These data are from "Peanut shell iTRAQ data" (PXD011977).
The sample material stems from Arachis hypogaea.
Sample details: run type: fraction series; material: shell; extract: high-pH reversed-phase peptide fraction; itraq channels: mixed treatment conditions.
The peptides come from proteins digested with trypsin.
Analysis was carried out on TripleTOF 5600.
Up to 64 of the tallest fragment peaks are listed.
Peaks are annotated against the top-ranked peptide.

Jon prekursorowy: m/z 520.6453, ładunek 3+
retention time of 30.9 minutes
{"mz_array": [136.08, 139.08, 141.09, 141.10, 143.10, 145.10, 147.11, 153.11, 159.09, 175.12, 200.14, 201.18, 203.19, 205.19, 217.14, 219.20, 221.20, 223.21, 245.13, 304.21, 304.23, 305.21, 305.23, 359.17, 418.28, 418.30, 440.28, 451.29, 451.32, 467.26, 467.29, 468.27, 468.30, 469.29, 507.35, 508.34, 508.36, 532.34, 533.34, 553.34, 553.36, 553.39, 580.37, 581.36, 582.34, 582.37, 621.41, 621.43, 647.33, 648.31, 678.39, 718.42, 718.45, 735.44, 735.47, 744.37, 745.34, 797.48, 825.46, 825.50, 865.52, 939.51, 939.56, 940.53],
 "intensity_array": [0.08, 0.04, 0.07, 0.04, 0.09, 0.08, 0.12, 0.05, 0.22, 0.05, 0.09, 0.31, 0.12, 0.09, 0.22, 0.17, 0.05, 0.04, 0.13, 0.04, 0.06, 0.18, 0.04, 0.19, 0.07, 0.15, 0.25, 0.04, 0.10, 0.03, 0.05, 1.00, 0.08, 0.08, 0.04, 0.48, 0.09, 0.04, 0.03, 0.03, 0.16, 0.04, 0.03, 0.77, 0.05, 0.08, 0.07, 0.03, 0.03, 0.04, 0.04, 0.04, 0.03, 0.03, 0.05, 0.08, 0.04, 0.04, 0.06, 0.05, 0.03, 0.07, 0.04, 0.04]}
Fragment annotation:
* 451.32 = y1 +K[iTRAQ8plex]
* 508.34 = y2 +G
* 621.41 = y3 +I
* 735.47 = y4 +N
* 468.27 = b1 +[iTRAQ8plex]-Y
* 581.36 = b2 +I
* 678.39 = b3 +P
* 825.50 = b4 +F
* 939.51 = b5 +N
* 718.45 = y4-NH3
* 865.52 = y5-NH3
* 440.28 = a1
* 553.36 = a2
* 797.48 = a4
* 217.14 = int PF-CO
* 245.13 = int PF
* 359.17 = int PFN
* 136.08 = imm(Y)
* 305.21 = tag ion
* 582.37 = b2 13C
Match: [iTRAQ8plex]-YIPFNIGK[iTRAQ8plex] (firm, 99%)
Modified residues: an iTRAQ 8-plex tag on the N-terminus and an iTRAQ 8-plex tag on K8 | Elemental formula: C61[13C]14H118N16[15N]2O17 | Error: -12.3 ppm | Matched intensity: 57% | Order taken from the database: none